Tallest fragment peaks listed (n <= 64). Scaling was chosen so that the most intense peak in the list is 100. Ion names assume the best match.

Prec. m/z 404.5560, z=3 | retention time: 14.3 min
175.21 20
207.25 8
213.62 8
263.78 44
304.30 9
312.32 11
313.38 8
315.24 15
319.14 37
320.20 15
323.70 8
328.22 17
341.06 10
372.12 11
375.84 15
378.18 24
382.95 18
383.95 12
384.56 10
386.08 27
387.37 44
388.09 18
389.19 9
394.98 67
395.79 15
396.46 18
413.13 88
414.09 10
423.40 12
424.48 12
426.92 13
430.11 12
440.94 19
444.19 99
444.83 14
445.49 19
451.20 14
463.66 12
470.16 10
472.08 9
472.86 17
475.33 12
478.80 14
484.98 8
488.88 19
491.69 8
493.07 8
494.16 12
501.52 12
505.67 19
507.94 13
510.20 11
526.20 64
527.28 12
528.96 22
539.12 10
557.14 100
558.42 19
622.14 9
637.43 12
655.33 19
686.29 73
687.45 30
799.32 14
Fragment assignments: 175.21 is y1, 413.13 is y3, 526.20 is y4, 263.78 is y4++, 655.33 is y5, 328.22 is y5++, 444.19 is b4, 557.14 is b5, 686.29 is b6, 799.32 is b7, 414.09 is y3 M+1, 527.28 is y4 M+1, 687.45 is b6 M+1
First choice: RGTEIELTHR
Confidence: almost certain, 99%
Mods: none
Molecular formula: C50H86N18O17
Calculated monoisotopic mass: 1210.6418 Da
Precursor mass error: +3.6 ppm
Backbone bonds with an ion: 5 of 9
Taxon: Trichococcus patagoniensis

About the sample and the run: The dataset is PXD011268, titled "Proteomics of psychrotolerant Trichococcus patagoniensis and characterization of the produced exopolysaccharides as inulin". The biological material was derived from Trichococcus patagoniensis. The sample: strain: DSM 18806T; material: cells; treatment: growth at 30 °C; extract: French press lysate, in-gel tryptic digest; fraction: gel slice c. Protein digestion was performed with trypsin. Acquisition: CID on LTQ Orbitrap. Fragment tolerance: 0.5 m/z.